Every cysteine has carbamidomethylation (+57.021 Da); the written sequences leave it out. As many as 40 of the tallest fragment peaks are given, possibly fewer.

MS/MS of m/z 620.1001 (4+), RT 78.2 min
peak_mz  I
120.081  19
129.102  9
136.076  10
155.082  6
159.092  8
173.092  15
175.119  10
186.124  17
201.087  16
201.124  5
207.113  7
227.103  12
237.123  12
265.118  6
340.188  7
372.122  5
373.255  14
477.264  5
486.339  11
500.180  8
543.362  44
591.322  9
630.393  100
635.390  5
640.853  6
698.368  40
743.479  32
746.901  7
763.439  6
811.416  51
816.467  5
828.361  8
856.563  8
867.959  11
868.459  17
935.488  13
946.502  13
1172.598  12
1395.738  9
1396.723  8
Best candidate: TYGKPVAVHVEVDPELLSGLVVR
Estimated probability: 0.99
Also possible: none
Mods: none; Theoretical neutral mass: 2476.3690 Da; Error: +0.9 ppm; Intensity explained: 74%; Bonds covered: 14 of 22; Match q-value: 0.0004
Peaks accounted for:
  136.076 Y immonium
  175.119 y1
  186.124 int(GK)
  201.124 int(LS)
  227.103 int(PE)
  237.123 a2
  265.118 b2
  340.188 int(PEL)
  373.255 y3
  477.264 b9²⁺
  486.339 y4
  543.362 y5
  591.322 b11²⁺
  630.393 y6
  640.853 b12²⁺
  698.368 b13²⁺
  743.479 y7
  746.901 b14²⁺
  811.416 b15²⁺
  816.467 b8
  856.563 y8
  867.959 b16²⁺
  868.459 b16²⁺ 13C
  1395.738 b13

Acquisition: The enzyme used for digestion was trypsin. Instrument used: Q Exactive. Fragmentation used: HCD.